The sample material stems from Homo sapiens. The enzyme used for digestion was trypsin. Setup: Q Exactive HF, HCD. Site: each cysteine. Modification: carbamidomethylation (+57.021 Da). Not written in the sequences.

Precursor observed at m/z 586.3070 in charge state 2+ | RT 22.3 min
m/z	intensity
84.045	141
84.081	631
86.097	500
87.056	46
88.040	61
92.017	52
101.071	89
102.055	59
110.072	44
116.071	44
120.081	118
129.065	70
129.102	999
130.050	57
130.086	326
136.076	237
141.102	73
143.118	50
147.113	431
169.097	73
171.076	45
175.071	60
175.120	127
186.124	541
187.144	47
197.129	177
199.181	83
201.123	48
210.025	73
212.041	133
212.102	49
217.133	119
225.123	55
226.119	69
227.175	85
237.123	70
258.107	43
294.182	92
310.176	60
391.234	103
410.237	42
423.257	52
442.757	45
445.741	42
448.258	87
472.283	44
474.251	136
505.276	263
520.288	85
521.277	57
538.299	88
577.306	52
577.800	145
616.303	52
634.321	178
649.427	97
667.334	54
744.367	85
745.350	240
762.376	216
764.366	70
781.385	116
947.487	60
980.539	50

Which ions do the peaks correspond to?
y1 = 147.11 | y2 = 294.18 | y3 = 391.23 | y4 = 448.26 | y5 = 505.28 | y6 = 634.32 | y7 = 762.38 | y8++ = 445.74 | y9 = 947.49 | y9++ = 474.25 | b2 = 225.12 | b4 = 410.24 | b5 = 538.30 | b6 = 667.33 | b8 = 781.39 | y1-H2O = 129.10 | y1-NH3 = 130.09 | y6-H2O = 616.30 | y7-H2O = 744.37 | y7-NH3 = 745.35 | b5-H2O = 520.29 | b5-NH3 = 521.28 | b8-NH3 = 764.37 | a1 = 84.05 | a2 = 197.13 | parent-H2O++ = 577.31 | parent-NH3++ = 577.80 | internal-GK = 186.12 | internal-GGP = 212.10 | internal-QE = 258.11 | K-NH3 immonium = 84.08 | L/I immonium = 86.10 | Q immonium = 101.07 | E immonium = 102.06 | F immonium = 120.08

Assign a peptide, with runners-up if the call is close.
[Gln->pyro-Glu]-QIGKQEGGPFK 0.90